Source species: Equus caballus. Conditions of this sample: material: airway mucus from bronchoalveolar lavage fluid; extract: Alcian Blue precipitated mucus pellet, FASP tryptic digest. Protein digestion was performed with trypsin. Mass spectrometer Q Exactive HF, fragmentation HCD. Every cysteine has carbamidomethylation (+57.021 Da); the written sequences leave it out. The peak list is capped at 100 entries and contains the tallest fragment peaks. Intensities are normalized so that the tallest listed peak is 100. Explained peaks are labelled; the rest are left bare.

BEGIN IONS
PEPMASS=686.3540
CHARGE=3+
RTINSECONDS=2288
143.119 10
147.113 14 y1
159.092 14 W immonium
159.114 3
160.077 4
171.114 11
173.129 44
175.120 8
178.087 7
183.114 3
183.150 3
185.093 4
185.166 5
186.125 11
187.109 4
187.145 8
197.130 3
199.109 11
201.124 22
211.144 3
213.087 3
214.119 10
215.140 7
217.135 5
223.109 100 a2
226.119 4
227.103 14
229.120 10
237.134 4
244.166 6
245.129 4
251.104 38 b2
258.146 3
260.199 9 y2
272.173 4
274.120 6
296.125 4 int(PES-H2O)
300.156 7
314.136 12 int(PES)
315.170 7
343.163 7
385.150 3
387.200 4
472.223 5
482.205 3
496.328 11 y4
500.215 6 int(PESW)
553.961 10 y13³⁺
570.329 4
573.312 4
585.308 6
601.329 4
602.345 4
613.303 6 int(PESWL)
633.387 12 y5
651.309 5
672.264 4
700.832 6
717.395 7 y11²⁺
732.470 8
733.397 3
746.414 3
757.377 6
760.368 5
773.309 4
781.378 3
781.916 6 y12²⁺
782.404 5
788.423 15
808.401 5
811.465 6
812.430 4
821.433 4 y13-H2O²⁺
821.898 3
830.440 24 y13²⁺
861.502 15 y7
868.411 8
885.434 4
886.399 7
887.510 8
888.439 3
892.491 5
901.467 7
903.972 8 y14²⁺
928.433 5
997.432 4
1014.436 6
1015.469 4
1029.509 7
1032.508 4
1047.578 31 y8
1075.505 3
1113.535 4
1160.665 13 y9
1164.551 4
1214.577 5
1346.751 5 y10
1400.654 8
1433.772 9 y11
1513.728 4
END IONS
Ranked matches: {"SYFPESWLWEVHHVLK": 0.99}
Formula: C101H137N23O24
Monoisotopic mass: 2056.0207 Da
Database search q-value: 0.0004
Species: Equus caballus